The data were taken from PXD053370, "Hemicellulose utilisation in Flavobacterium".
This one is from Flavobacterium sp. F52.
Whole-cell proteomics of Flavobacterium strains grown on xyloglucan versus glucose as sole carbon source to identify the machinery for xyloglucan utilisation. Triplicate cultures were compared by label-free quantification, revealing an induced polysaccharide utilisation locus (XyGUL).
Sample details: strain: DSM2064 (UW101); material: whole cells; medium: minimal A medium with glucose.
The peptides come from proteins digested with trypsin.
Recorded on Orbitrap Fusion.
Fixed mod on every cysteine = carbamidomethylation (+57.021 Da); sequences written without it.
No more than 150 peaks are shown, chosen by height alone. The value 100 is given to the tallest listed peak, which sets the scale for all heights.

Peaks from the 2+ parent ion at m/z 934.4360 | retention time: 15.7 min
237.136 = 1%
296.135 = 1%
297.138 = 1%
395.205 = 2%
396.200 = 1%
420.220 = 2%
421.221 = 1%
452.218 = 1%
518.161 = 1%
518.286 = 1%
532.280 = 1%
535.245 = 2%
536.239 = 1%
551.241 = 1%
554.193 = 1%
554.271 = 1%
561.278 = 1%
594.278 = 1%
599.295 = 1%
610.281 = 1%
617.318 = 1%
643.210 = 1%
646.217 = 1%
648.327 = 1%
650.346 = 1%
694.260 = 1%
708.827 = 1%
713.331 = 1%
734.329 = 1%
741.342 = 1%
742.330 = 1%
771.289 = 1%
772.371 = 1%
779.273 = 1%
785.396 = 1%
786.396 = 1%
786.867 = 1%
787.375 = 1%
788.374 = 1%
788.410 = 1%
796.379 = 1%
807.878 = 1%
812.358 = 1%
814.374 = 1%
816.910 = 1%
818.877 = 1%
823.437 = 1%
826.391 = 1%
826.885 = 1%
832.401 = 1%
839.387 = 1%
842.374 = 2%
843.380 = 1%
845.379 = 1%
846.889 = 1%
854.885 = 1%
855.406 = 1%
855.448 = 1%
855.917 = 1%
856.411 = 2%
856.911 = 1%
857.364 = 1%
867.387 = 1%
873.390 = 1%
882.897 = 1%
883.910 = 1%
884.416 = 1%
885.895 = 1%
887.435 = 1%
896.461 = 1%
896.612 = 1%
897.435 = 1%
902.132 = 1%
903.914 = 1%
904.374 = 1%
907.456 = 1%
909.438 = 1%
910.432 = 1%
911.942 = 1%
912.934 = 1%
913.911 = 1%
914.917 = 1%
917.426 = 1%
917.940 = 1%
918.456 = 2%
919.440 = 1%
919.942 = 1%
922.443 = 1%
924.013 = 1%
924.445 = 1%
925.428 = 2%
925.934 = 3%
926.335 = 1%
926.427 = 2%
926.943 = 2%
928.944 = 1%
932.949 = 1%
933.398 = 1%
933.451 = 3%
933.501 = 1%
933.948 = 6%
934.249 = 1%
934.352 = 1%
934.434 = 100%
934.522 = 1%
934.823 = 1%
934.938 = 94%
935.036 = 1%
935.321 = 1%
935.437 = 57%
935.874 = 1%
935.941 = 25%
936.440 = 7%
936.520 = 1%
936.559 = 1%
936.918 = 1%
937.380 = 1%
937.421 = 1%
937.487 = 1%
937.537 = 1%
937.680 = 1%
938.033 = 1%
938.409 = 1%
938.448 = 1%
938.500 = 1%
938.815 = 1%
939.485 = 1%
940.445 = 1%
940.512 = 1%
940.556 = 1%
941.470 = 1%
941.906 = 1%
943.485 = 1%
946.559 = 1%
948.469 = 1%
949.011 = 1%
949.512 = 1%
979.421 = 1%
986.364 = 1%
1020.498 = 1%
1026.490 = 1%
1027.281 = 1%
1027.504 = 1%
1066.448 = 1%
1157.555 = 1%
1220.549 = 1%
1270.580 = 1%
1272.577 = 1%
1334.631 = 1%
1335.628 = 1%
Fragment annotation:
m/z 934.434: parent++
m/z 934.938: parent++ 13C
m/z 935.437: parent++ 13C2
m/z 935.941: parent++ 13C3
m/z 925.934: parent-NH3++
m/z 926.427: parent-NH3++ 13C
m/z 842.374: b8
m/z 925.428: parent-H2O++
m/z 395.205: b4
m/z 535.245: y5
m/z 420.220: y4
m/z 786.867: y15++
m/z 1026.490: y10
m/z 855.406: y16++
m/z 296.135: b3
m/z 787.375: y15++ 13C
m/z 843.380: b8 13C
m/z 599.295: b6
m/z 421.221: y4 13C
m/z 846.889: y16-NH3++
m/z 452.218: b5
m/z 785.396: y7
m/z 297.138: b3 13C
m/z 713.331: b7
m/z 883.910: y17++
m/z 648.327: y6
m/z 1066.448: b11-NH3
m/z 979.421: b10-NH3
m/z 786.396: y7 13C
m/z 1220.549: b12
m/z 708.827: y13++
Candidates, best first:
  TGHVGFNEPGSHIN(+0.98)SGTR (prob. 0.99)
Matched intensity: 82%
Bonds covered: 12 of 17
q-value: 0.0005
Measured neutral mass: 1866.857 Da
Order not shown by the fragments: P9-S11, S15-R18